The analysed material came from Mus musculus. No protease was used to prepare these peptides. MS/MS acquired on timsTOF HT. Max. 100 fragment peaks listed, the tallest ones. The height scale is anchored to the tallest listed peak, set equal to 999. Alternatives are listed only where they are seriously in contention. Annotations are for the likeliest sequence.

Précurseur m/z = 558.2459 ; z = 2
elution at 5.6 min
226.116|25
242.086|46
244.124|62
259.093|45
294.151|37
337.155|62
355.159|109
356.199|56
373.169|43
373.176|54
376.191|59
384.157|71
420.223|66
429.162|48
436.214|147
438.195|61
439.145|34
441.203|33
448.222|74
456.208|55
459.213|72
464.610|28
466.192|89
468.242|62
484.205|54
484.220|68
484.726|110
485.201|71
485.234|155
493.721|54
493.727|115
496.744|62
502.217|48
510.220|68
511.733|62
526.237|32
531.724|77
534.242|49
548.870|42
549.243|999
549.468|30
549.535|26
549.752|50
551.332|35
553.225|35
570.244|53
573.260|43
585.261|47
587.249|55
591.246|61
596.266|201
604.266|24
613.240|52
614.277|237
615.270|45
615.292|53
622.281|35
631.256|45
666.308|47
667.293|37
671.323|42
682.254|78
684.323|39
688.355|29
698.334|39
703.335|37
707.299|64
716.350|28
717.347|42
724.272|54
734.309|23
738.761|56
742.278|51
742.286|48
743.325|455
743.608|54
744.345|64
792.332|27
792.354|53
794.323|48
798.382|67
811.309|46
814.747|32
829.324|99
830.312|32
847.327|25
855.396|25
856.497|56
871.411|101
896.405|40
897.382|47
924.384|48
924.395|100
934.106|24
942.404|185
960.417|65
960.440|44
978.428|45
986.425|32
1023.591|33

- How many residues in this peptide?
  9 residues.

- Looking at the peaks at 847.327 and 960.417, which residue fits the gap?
  The gap comes to 113.090. The residue that fits is leucine or isoleucine (L/I), residue mass 113.084.

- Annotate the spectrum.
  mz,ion
356.199,y3+ +SLH
485.234,y4+ +E
614.277,y5+ +E
743.325,y6+ +E
871.411,y7+ +K
436.214,y7++
986.425,y8+ +D
493.727,y8++
373.169,b3+ +EDK
502.217,b4+ +E
631.256,b5+ +E
847.327,b7+ +ES
960.417,b8+ +L
596.266,y5-H2O+
484.726,y8-H2O++
355.159,b3-H2O+
484.205,b4-H2O+
613.240,b5-H2O+
742.286,b6-H2O+
829.324,b7-H2O+
830.312,b7-NH3+
942.404,b8-H2O+
549.243,precursor-H2O++
259.093,EE internal

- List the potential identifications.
  EDKEEESLH
Estimated probability: 0.99

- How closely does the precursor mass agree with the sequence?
  The theoretical value, m/z 558.2462, yields a relative error of -0.5 ppm.

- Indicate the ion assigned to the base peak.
  The peak at m/z 549.243 comes from precursor-H2O++, that is, the whole peptide after loss of water.

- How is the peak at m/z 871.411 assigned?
  m/z 871.411 corresponds to y7+, i.e. the last 7 residues (KEEESLH), charge 1+.

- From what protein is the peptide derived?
  Heat shock protein 75 kDa, mitochondrial (Trap1, Q9CQN1), residues 66 to 74.